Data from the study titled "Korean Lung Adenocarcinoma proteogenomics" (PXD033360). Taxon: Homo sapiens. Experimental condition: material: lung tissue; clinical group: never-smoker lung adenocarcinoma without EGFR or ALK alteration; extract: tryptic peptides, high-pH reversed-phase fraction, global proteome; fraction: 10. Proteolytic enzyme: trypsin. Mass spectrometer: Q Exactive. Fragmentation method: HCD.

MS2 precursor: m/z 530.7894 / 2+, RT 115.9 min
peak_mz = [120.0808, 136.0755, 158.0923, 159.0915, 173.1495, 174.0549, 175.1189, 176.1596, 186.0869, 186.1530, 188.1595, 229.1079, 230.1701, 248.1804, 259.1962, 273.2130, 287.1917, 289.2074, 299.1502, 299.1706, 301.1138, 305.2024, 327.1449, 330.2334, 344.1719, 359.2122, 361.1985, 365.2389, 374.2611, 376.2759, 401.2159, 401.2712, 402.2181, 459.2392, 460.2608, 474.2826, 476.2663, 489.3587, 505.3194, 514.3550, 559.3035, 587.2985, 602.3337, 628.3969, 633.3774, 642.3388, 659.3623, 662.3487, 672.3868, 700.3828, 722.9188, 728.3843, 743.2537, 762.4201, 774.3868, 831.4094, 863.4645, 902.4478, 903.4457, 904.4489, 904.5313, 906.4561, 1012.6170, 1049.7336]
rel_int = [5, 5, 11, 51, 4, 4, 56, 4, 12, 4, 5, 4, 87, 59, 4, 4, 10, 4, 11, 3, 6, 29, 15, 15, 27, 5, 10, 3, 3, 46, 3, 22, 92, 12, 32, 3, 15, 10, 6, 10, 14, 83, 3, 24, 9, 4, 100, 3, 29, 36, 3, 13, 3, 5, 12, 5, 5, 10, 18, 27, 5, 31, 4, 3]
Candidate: (+229.16)-GN(+0.98)GQIWR
Probability correct: 0.99
Other possibilities: none
PTMs: a TMT 6/10/11-plex tag on the N-terminus and deamidation on N2
Formula: C44[13C]4H74N13[15N]O13
Calculated mass: 1059.5664 Da
Precursor error: -2.1 ppm
Intensity explained: 57%
Bonds covered: 6 of 6
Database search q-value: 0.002
Protein match: Scavenger receptor cysteine-rich type 1 protein M130 (CD163, Q86VB7)
Residues: 641-647
Order not shown by the fragments: none
Marked peaks:
158.0923  y1-NH3
159.0915  W immonium
175.1189  y1
186.0869  GQ internal
230.1701  tag ion
259.1962  a1
287.1917  b1
299.1706  GQI internal
301.1138  N(+0.98)GQ internal
344.1719  y2-NH3
361.1985  y2
402.2181  b2
459.2392  b3
474.2826  y3
559.3035  a4
587.2985  b4
642.3388  y5-NH3
659.3623  y5
672.3868  a5
700.3828  b5
774.3868  y6